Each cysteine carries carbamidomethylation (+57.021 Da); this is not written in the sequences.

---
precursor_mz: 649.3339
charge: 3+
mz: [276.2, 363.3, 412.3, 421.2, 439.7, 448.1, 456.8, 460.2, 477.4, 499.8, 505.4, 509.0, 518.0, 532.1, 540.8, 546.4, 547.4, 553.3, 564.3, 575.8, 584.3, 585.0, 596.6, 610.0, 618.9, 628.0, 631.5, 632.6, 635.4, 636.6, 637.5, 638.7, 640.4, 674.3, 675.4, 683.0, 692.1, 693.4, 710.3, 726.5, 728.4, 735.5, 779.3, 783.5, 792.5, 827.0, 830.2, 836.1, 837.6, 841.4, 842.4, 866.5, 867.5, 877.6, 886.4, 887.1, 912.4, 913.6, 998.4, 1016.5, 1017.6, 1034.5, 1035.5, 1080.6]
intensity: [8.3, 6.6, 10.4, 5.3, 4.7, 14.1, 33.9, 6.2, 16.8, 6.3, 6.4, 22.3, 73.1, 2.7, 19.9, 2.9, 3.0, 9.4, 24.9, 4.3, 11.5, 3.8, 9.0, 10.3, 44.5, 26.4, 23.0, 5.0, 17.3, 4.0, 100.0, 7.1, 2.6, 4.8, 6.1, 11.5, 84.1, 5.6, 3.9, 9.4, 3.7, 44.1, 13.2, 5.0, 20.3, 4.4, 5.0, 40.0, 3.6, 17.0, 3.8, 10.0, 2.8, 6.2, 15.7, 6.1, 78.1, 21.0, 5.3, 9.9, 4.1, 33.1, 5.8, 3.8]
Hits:
1. RVNQETLAPASSGASNSTR [99%]
Chemical formula: C77H132N28O31
Matched intensity: 73%
Cleavages seen: 12 of 18
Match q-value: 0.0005
Neutral mass: 1944.980 Da
Peak assignments:
mz,ion
692.1,b(14)(2+) or y(7)
912.4,b(8)
518.0,y(11)(2+)
618.9,b(12)-H2O(2+)
735.5,b(15)(2+)
836.1,b(17)(2+)
456.8,b(8)(2+)
1034.5,y(11)
628.0,b(12)(2+)
564.3,y(5)
913.6,b(8)+i
792.5,b(16)(2+)
540.8,b(10)(2+)
635.4,y(6)
841.4,b(7)
477.4,y(4)
886.4,b(18)(2+) or y(18)-H2O(2+)
779.3,y(8)
584.3,b(11)(2+)
683.0,b(14)-H2O(2+)
610.0,y(13)(2+)
866.5,y(9)
1016.5,y(11)-H2O
553.3,y(12)(2+)
726.5,b(15)-H2O(2+)
276.2,y(2)
363.3,y(3)
505.4,b(9)(2+)
1035.5,y(11)+i
674.3,y(7)-H2O
1017.6,y(11)-H2O+i
636.6,y(6)+i
710.3,b(6)-H2O
1080.6,b(10)
842.4,b(7)+i
728.4,b(6)
867.5,y(9)+i

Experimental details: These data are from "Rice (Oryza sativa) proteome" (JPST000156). Species: Oryza sativa. The sample: material: undifferentiated cultured cells; extract: tryptic digest; fraction: IEF fraction 5. Enzymatic digestion was performed using trypsin. Spectrometer: LTQ Orbitrap. Low-resolution MS/MS; allow 0.5 m/z on fragment masses.